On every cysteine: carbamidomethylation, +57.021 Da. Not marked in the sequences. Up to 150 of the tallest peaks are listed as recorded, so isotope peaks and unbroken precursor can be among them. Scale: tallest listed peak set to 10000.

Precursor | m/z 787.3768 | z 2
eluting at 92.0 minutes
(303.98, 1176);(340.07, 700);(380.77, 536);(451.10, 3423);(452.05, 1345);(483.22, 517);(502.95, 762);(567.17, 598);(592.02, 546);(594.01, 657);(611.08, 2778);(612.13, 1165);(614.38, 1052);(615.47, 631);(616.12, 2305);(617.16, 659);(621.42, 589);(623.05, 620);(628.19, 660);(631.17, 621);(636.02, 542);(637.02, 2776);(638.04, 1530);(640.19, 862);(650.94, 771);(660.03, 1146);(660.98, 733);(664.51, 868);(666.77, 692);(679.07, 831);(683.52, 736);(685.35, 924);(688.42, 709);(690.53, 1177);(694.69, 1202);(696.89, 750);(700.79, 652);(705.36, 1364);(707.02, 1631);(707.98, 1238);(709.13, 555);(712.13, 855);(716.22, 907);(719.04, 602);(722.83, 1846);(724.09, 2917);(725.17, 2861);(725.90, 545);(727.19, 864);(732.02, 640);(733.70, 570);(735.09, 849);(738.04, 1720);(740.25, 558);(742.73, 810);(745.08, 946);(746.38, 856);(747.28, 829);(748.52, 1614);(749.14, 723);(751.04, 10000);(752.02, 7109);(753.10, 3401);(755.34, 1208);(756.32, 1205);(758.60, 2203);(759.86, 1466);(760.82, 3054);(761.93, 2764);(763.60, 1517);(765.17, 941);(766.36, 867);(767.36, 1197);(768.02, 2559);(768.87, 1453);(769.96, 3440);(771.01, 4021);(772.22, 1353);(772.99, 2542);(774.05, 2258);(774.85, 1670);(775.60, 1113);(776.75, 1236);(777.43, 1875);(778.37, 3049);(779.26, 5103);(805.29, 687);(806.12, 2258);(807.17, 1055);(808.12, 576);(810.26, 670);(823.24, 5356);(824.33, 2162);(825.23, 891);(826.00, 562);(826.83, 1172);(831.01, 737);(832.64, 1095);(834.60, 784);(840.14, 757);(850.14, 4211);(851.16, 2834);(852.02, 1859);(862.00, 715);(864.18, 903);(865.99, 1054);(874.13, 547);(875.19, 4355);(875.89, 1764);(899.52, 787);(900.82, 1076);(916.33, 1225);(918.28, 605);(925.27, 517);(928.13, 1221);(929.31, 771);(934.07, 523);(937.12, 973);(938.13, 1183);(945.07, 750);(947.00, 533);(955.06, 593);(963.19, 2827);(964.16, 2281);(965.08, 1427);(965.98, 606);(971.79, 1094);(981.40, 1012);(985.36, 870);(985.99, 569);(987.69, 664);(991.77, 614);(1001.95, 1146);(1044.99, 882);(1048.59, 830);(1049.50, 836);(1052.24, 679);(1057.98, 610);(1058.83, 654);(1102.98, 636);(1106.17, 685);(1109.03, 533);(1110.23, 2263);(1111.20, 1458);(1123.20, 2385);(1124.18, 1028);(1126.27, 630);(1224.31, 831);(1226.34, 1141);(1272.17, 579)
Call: DAYNFLVNWFER - confident
Bond coverage: 8 of 11
Measured neutral mass: 1572.739 Da
Labelled peaks: y2 +ER at 303.98 | y3 +F at 451.10 | y4 +W at 637.02 | y5 +N at 751.04 | y6 +V at 850.14 | y7 +L at 963.19 | y8 +F at 1110.23 | y9 +N at 1224.31 | b5 at 611.08 | b6 +L at 724.09 | b7 +V at 823.24 | b8 +N at 937.12 | b9 +W at 1123.20 | b5-17 at 594.01 | b6-17 at 707.02 | b7-17 at 806.12 | b9-17 at 1106.17 | p-18^2+ at 778.37 | y3 M+1 at 452.05 | b5 M+1 at 612.13 | y4 M+1 at 638.04 | b7-17 M+1 at 807.17 | b7 M+1 at 824.33 | y6 M+1 at 851.16 | y8 M+1 at 1111.20 | b9 M+1 at 1124.18

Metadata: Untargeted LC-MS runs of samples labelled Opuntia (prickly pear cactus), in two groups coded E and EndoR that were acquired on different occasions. The digest was prepared with trypsin. These are CID spectra. Expect fragment mass errors of up to 0.5 m/z.